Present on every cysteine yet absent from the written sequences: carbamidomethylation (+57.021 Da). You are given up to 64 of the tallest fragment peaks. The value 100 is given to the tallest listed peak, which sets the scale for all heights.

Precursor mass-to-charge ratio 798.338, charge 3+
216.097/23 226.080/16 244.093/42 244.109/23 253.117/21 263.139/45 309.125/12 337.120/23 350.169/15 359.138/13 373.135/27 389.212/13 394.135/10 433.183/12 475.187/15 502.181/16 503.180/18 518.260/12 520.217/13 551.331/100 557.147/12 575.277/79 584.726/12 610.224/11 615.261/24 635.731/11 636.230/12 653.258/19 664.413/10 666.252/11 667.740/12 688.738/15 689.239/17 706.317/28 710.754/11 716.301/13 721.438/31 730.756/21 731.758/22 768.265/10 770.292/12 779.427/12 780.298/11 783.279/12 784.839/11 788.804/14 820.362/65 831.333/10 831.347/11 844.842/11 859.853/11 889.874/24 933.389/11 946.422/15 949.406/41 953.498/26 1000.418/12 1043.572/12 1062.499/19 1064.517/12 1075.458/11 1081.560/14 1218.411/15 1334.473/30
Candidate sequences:
- NEEELTSLDDYIENMGENQK with a sodium ion in place of a proton (+21.982 Da) (unlocalised) [0.90]
Matched peaks: [(389.21, "y3"), (518.26, "y4"), (575.28, "y5"), (706.32, "y6"), (820.36, "y7"), (949.41, "y8"), (1062.50, "y9"), (889.87, "y15^2"), (946.42, "y16^2"), (1075.46, "y18^2"), (244.09, "b2"), (373.14, "b3"), (502.18, "b4"), (615.26, "b5"), (716.30, "b6"), (226.08, "b2-H2O"), (216.10, "a2")]

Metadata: The sample material stems from Arabidopsis thaliana. Recorded for this sample: extract: IgG bead affinity purification, in-gel tryptic digest. Proteins were subjected to digestion with trypsin. Instrument for these spectra: maXis.